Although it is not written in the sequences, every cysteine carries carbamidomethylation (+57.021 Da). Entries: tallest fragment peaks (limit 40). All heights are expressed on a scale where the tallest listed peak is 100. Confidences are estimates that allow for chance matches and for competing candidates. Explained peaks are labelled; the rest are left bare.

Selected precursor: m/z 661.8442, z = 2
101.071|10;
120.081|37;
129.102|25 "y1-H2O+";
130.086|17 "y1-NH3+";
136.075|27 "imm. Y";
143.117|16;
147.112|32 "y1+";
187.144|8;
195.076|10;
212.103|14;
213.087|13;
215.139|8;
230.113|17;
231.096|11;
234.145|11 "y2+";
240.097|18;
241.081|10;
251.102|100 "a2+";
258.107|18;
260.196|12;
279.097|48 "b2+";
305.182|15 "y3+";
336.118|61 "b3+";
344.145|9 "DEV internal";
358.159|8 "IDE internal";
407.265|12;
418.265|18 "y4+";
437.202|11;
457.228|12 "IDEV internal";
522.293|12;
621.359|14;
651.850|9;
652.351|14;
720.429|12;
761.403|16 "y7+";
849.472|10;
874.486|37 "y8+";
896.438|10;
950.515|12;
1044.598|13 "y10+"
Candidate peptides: {"DYGIIDEVLASK": 0.99}
PTMs: none
Intensity explained: 59%
Cleavages seen: 8 of 11
Protein match: ATP-dependent Clp protease proteolytic subunit (PANT1444_LOCUS13481, A0A7S0EWF6)
Likely co-fragmented peptide: QELTEVVDFLK [z=2] - 258.107 is b2+; 260.196 is y2+; 407.265 is y3+; 522.293 is y4+; 621.359 is y5+; 720.429 is y6+; 849.472 is y7+; 950.515 is y8+

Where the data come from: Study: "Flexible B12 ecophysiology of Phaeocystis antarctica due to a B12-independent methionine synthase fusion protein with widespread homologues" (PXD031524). Sample organism: Phaeocystis antarctica. Enzyme: trypsin. Instrument for these spectra: Q Exactive.